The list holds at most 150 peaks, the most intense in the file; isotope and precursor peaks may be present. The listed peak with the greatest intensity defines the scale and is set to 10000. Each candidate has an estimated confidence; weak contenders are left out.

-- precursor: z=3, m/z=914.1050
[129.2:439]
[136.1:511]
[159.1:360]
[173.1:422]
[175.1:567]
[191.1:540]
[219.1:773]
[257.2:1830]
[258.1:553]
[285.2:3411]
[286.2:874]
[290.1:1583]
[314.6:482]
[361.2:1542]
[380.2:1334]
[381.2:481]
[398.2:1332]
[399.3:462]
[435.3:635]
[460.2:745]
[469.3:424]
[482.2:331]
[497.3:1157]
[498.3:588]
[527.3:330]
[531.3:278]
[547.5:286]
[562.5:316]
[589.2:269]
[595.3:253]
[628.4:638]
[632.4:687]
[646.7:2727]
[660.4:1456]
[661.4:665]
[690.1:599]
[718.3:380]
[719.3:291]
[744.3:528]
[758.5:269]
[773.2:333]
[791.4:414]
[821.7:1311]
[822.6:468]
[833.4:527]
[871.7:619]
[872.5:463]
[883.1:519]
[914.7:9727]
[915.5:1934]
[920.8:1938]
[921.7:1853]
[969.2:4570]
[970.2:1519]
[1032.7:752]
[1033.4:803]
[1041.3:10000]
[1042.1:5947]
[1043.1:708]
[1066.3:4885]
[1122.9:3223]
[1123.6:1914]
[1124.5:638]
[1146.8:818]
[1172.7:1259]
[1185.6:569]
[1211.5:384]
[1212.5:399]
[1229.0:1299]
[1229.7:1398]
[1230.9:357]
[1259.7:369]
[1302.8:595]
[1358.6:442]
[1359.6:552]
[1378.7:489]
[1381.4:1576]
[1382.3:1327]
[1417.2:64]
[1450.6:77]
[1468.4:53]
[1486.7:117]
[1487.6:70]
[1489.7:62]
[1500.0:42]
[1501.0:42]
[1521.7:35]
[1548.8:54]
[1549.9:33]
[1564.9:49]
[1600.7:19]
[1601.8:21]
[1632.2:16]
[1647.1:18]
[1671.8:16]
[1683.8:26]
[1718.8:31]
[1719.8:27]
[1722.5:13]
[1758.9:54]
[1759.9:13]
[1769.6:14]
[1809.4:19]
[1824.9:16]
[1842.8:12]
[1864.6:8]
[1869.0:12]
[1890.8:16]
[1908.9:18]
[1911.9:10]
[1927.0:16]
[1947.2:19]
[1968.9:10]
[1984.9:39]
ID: HFIVYPPESAIQFSYKDEENGNR (prob. 99%)
Molecular formula: C124H178N32O39
Calculated monoisotopic mass: 2739.2929 Da
Mass error: +0.1 ppm
Share of listed intensity explained: 34%
Precursor neutral mass: 2739.293 Da
Order not shown by the fragments: H1-F2, P6-I11, S14-K16, N20-N22
Fragment assignments: 136.1 is imm Y, 175.1 is y1, 257.2 is a2, 285.2 is b2, 380.2 is b3-H2O, 381.2 is b3-H2O isotope, 398.2 is b3, 399.3 is b3 isotope, 460.2 is y4, 469.3 is a4, 497.3 is b4, 589.2 is y5, 632.4 is a5, 660.4 is b5, 661.4 is b5 isotope, 718.3 is y6, 791.4 is y13-H2O 2+, 833.4 is y7, 1041.3 is y18 2+, 1122.9 is y19 2+, 1123.6 is b10-H2O, 1211.5 is y10, 1229.0 is y21 2+, 1358.6 is y11, 1486.7 is y12, 1487.6 is y12 isotope

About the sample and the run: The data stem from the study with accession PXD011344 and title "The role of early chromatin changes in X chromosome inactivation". Origin (species): Mus musculus. Experimental condition: strain: TX1072 female embryonic stem cell line or derived clone; material: embryonic stem cell nuclear extract; extract: anti-FLAG immunoprecipitation, on-bead digest. The digesting enzyme was trypsin. The instrument was Orbitrap Fusion, and the fragmentation method was HCD. Fragments were measured at unit resolution, so match them within 0.5 m/z.